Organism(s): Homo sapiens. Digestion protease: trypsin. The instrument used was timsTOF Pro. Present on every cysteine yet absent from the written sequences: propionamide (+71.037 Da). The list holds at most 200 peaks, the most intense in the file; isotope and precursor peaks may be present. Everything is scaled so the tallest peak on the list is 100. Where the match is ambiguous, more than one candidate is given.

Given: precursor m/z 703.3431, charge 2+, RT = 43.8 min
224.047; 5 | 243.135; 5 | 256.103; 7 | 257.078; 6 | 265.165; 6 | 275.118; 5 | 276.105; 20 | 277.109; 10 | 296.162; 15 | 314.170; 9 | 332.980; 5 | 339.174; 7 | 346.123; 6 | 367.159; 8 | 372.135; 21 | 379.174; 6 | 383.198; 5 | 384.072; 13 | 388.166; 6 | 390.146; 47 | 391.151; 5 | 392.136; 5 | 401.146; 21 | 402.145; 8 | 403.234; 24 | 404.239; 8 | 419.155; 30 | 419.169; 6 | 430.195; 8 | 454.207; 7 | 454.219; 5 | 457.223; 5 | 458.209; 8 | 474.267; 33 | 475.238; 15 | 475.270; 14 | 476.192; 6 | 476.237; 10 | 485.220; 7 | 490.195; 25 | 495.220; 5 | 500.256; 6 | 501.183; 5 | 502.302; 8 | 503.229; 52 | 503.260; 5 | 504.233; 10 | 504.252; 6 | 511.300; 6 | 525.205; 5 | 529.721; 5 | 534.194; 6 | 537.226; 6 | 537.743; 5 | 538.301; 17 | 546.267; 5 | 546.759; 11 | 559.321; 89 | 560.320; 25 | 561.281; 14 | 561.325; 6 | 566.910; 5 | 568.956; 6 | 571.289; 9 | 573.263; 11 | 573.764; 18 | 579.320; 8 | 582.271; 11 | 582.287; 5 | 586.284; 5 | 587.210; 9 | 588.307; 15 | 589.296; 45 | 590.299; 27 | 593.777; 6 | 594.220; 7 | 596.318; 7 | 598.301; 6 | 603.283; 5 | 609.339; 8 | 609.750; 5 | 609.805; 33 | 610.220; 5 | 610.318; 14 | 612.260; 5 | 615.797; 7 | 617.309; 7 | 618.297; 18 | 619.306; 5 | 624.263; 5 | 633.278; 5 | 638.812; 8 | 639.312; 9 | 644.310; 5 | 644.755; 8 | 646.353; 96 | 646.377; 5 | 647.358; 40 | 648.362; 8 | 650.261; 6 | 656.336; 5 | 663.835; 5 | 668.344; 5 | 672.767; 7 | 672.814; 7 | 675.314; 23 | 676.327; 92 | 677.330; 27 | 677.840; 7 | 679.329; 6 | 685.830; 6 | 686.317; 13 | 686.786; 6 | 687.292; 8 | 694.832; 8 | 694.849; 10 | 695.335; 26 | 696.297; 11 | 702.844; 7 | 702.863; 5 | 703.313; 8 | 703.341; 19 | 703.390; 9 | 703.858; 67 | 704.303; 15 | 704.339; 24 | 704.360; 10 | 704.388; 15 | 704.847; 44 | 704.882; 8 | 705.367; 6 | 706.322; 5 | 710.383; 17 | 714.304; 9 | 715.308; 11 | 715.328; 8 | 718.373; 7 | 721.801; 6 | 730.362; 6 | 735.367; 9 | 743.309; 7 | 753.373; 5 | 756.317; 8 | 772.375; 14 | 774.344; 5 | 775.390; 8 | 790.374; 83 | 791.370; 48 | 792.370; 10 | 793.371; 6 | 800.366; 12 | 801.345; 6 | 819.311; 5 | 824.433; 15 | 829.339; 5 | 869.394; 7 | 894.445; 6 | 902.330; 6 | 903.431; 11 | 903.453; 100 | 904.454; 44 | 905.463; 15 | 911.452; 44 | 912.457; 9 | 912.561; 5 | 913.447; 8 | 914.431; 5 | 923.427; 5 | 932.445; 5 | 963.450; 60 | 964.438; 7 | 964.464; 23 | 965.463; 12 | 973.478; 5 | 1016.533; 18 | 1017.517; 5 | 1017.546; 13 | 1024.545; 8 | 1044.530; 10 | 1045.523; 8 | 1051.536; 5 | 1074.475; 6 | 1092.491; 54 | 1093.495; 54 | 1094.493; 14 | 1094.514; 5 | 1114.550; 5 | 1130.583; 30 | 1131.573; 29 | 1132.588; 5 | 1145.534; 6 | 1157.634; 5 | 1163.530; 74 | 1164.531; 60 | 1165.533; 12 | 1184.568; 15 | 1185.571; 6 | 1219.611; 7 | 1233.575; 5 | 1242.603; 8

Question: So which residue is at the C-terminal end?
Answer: R (arginine).

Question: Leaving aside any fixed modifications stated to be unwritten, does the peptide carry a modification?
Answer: Yes, record deamidation on N8.

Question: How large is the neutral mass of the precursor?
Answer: Using (m/z − 1.00728) × 2, the mass is 1404.672 Da.

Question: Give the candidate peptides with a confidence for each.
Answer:
1. CTNILNSN(+0.98)GELR | 95%

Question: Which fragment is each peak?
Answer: 474.267 (y4), 589.296 (y5), 676.327 (y6), 790.374 (y7), 903.453 (y8), 1016.533 (y9), 1130.583 (y10), 276.105 (b2), 390.146 (b3), 503.229 (b4), 730.362 (b6), 571.289 (y5-H2O), 500.256 (y9-NH3++), 372.135 (b3-H2O), 485.220 (b4-H2O), 598.301 (b5-H2O), 800.366 (b7-NH3), 694.832 (parent-NH3++), 703.341 (parent++), 430.195 (int(LNSN(+0.98))), 391.151 (b3 M+1), 475.270 (y4 M+1), 504.233 (b4 M+1), 590.299 (y5 M+1), 677.330 (y6 M+1), 791.370 (y7 M+1), 792.370 (y7 M+2), 793.371 (y7 M+3), 904.454 (y8 M+1), 905.463 (y8 M+2)

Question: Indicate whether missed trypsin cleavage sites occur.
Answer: None.